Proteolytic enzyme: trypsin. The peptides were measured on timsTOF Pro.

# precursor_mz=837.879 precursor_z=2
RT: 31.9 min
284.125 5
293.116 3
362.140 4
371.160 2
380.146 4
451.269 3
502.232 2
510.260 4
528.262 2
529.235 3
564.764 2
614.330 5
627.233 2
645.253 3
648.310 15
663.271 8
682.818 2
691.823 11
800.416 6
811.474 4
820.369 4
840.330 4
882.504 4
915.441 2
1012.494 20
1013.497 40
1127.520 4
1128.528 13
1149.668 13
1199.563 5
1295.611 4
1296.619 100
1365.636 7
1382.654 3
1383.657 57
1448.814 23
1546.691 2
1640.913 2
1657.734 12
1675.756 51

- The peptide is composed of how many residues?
  13 residues in total.

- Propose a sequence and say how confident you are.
  EYSPADPDWYYIR
Assignment confidence: confident, 99%

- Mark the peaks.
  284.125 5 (int. PAD)
293.116 3 (b2)
362.140 4 (b3-H2O)
371.160 2 (int. SPAD)
380.146 4 (b3)
451.269 3 (y3)
502.232 2 (unknown)
510.260 4 (unknown)
528.262 2 (unknown)
529.235 3 (unknown)
564.764 2 (unknown)
614.330 5 (y4)
627.233 2 (unknown)
645.253 3 (b6-H2O)
648.310 15 (y10(2+))
663.271 8 (b6)
682.818 2 (y11-H2O(2+))
691.823 11 (y11(2+))
800.416 6 (y5)
811.474 4 (unknown)
820.369 4 (unknown)
840.330 4 (unknown)
882.504 4 (unknown)
915.441 2 (y6)
1012.494 20 (y7)
1013.497 40 (unknown)
1127.520 4 (y8)
1128.528 13 (unknown)
1149.668 13 (unknown)
1199.563 5 (unknown)
1295.611 4 (y10)
1296.619 100 (unknown)
1365.636 7 (y11-NH3)
1382.654 3 (y11)
1383.657 57 (unknown)
1448.814 23 (unknown)
1546.691 2 (unknown)
1640.913 2 (unknown)
1657.734 12 (unknown)
1675.756 51 (unknown)